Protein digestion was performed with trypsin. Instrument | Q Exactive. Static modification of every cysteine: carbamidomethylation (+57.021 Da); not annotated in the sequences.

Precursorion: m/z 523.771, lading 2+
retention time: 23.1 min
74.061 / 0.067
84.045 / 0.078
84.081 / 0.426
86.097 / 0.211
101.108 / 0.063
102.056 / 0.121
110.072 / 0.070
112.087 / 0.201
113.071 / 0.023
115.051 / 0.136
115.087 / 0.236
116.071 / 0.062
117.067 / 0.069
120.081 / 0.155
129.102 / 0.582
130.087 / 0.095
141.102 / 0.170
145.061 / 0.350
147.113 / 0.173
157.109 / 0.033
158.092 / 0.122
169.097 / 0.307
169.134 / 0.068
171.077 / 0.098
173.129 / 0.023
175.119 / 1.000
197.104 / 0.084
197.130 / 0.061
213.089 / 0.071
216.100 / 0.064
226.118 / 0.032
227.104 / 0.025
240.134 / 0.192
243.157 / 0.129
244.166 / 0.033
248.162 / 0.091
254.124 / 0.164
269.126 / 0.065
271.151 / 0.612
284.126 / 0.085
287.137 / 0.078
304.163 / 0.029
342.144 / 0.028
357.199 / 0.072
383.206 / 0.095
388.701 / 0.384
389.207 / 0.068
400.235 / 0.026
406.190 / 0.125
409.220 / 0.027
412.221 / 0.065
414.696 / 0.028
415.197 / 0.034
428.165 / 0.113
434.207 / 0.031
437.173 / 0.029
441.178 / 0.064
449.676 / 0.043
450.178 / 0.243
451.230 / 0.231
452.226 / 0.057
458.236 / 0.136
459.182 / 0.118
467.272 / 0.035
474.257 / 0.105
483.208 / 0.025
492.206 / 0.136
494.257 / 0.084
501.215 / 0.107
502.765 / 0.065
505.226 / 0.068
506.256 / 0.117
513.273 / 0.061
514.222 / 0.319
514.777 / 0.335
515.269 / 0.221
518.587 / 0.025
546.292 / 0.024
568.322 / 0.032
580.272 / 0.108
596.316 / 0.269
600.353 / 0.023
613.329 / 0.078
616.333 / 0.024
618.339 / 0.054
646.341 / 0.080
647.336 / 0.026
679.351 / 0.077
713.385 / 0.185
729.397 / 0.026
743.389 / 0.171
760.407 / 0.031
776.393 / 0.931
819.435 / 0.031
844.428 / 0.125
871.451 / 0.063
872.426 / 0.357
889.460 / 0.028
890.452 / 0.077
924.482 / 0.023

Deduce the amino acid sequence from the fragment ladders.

The uncharged mass of the precursor at m/z 523.771 (2+) is 1045.527 Da.

y-ion series, C-terminus onward, starting at 19.018 (water plus a proton):
y1 175.119: +156.101 = R
y2 304.163: +129.044 = E
y3 451.230: +147.067 = F
y4 580.272: +129.042 = E
y6 776.393: +196.121 = a gap that fits P + V (order open)
What is left from the last y ion to MH+: 270.14 = a gap that fits N + R (order open)

Starting from a proton (1.007), the b series reads from the N-terminus:
b? 115.051: +114.044 = maybe N, or G + G
b? 271.151: +156.100 = R
b? 467.272: +196.121 = a gap that fits P + V (order open)
b? 596.316: +129.044 = E
b? 743.389: +147.073 = F
b? 872.426: +129.037 = E
Gap from the last b ion to MH+ - H2O: 156.10 = R

The steps fix (114.044 Da)R(196.121 Da)EFER, where a mass stands for residues that they leave open.

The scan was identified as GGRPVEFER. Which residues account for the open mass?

114.044 Da is GG, whose residues add up to 114.043.
196.121 Da is PV, whose residues add up to 196.121.
Total: 1045.530 Da calculated, 1045.527 Da from the precursor.

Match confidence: almost certain, 99%
Peak labels:
84.045: imm(E-H2O)
102.056: imm(E)
112.087: imm(R-NH3)
115.051: b2
120.081: imm(F)
157.109: y1-H2O
158.092: y1-NH3
169.134: internal PV-CO
175.119: y1
197.130: internal PV
243.157: a3
254.124: b3-NH3
271.151: b3
287.137: y2-NH3
304.163: y2
388.701: y6++
434.207: y3-NH3
451.230: y3
458.236: y7-NH3++
467.272: b5
505.226: internal VEFE
568.322: a6
580.272: y4
596.316: b6
743.389: b7
776.393: y6
844.428: a8
872.426: b8